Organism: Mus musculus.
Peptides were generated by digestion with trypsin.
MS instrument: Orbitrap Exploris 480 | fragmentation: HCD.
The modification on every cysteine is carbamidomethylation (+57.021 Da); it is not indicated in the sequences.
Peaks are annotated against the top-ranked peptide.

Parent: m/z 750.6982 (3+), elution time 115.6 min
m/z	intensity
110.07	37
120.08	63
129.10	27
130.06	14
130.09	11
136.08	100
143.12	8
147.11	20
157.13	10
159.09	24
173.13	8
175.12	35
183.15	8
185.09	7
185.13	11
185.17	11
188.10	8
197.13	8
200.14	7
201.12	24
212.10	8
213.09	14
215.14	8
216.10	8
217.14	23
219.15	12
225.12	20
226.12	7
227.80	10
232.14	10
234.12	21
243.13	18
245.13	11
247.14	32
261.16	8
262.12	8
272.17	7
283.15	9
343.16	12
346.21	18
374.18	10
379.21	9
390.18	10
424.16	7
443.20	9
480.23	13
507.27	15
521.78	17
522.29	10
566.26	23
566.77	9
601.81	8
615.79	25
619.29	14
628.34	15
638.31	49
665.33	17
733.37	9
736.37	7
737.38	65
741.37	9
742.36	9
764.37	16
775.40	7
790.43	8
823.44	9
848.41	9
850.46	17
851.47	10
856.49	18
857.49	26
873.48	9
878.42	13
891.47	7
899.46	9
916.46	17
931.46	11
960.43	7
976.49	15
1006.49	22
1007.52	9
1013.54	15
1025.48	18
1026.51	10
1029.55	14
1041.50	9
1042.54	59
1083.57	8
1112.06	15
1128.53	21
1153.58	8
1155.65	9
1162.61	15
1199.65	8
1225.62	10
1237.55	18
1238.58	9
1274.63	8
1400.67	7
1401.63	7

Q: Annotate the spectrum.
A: 175.12 [y1], 232.14 [y2], 379.21 [y3], 507.27 [y4], 638.31 [y5], 737.38 [y6], 850.46 [y7], 1013.54 [y8], 1128.53 [y9], 1225.62 [y10], 262.12 [b2], 390.18 [b3], 1025.48 [b9], 1237.55 [b11], 619.29 [b11^2], 234.12 [a2], 424.16 [internal HGND], 110.07 [H immonium], 120.08 [F immonium], 136.08 [Y immonium]

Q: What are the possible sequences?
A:
  NFQIVHGNDPDYIVMQFGR, firm

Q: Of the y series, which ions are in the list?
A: y1, y2, y3, y4, y5, y6, y7, y8, y9 and y10.

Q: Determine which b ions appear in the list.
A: b2, b3, b9 and b11.